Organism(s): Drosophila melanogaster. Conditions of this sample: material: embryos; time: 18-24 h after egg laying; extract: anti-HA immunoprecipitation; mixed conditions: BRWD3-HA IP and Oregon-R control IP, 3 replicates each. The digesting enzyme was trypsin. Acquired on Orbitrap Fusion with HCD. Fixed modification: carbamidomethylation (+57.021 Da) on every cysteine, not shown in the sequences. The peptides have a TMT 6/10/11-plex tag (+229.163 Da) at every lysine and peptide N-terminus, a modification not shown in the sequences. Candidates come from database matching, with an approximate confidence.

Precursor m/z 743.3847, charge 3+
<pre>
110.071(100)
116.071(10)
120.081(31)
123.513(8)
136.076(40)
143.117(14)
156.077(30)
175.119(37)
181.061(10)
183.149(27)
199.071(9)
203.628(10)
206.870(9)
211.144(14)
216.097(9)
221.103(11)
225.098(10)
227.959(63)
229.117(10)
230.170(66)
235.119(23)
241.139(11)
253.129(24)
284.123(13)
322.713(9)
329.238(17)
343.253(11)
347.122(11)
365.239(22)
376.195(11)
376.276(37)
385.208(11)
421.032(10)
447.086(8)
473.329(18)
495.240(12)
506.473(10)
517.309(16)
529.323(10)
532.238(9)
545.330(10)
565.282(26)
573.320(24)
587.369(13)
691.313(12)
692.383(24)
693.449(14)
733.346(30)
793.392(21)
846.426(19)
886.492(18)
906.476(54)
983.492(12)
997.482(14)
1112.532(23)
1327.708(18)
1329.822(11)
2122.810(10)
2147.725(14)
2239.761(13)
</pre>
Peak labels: 110.071 (H immonium), 120.081 (F immonium), 175.119 (y1), 230.170 (cleaved tag), 329.238 (b1), 376.195 (y3), 545.330 (b3-H2O), 692.383 (b4), 733.346 (y6), 846.426 (y7), 906.476 (b6), 983.492 (y8), 1112.532 (y9)
Suggested sequence: VFSEVDPIEHIEIDNSR (confidence 99%)
PTMs: only the fixed ones
Molecular formula: C95[13C]4H155N24[15N]O33
Theoretical neutral mass: 2227.1324 Da
Intensity explained: 36%
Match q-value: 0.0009
Protein match: Nuclear pore complex protein Nup154 (Nup154, Q9V463)
Position in protein: 250-266